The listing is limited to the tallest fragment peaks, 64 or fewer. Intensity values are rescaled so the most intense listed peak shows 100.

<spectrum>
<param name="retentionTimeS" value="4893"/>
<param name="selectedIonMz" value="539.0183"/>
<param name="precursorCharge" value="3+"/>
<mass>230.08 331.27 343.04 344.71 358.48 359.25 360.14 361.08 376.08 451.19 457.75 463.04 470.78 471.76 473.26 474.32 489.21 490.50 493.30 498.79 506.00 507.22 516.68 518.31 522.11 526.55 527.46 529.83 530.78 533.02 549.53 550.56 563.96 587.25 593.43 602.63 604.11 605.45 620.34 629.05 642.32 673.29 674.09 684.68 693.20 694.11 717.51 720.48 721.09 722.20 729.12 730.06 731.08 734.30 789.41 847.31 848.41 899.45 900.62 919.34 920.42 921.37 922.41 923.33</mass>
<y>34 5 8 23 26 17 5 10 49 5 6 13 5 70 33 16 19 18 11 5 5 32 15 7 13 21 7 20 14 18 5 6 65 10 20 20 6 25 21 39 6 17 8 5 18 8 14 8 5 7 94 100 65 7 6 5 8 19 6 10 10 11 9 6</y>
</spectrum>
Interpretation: [TMT6plex]-EK[TMT6plex]PEALLK[TMT6plex]
ID confidence: 60%
Close rivals: [TMT6plex]-EALRSRAIIK[TMT6plex], probability 40%
The evidence is split between these peptides.
Measured neutral mass: 1614.033 Da
Assignments (best match):
| m/z | ion |
|---|---|
| 376.08 | y1 |
| 471.76 | b4++ |
| 489.21 | y2 |
| 507.22 | b5++ |
| 533.02 | p-H2O+++ |
| 563.96 | b6++ |
| 629.05 | y7++ |
| 673.29 | y4 |
| 674.09 | y4 isotope |
| 899.45 | y6 |
| 900.62 | y6 isotope |

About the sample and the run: The study's record names Homo sapiens and Mus musculus. The sample: material: hippocampus; tmt channels: Ubqln2 knockout and wild type littermates mixed; method: TMT10-plex SPS-MS3, Orbitrap Fusion; fraction: 10. Enzyme used for proteolysis: trypsin. Note that fragmentation was by CID. Fragment m/z values are accurate only to about 0.5.